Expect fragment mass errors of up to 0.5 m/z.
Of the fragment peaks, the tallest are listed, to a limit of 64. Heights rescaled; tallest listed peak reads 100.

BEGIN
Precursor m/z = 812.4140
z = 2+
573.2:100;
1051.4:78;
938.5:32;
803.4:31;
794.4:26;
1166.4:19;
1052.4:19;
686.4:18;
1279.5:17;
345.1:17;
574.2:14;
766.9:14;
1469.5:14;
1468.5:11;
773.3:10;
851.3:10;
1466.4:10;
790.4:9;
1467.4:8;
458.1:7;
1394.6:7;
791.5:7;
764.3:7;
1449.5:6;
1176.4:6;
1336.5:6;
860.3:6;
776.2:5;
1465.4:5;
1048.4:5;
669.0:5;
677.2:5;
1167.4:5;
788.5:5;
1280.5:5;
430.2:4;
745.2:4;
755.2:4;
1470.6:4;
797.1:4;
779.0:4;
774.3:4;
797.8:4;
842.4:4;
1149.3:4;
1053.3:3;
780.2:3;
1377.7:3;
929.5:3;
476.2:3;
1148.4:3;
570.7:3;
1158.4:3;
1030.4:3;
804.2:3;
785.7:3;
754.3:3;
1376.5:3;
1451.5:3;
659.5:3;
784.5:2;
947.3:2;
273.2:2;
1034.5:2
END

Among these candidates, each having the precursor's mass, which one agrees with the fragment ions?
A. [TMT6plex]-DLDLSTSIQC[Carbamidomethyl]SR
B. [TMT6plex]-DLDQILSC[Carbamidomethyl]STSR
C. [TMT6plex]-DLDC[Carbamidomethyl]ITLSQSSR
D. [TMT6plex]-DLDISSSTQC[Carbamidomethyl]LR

Chosen: D ([TMT6plex]-DLDISSSTQC[Carbamidomethyl]LR).

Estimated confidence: 99%
Peaks accounted for:
y5: 677.2
y6 +S: 764.3
y7 +S: 851.3
y8 +S: 938.5
y9 +I: 1051.4
y10 +D: 1166.4
y11 +L: 1279.5
b1 +[TMT6plex]-D: 345.1
b2 +L: 458.1
b3 +D: 573.2
b4 +I: 686.4
b5 +S: 773.3
b6 +S: 860.3
b7 +S: 947.3
b8 +T: 1048.4
b9 +Q: 1176.4
b10 +C[Carbamidomethyl]: 1336.5
b11 +L: 1449.5
b5-H2O: 755.2
b6-H2O: 842.4
b7-H2O: 929.5
b8-H2O: 1030.4
b9-H2O: 1158.4
a5: 745.2
precursor-H2O++: 803.4
b3 M+1: 574.2
b5 M+1: 774.3
y9 M+1: 1052.4
y10 M+1: 1167.4
y11 M+1: 1280.5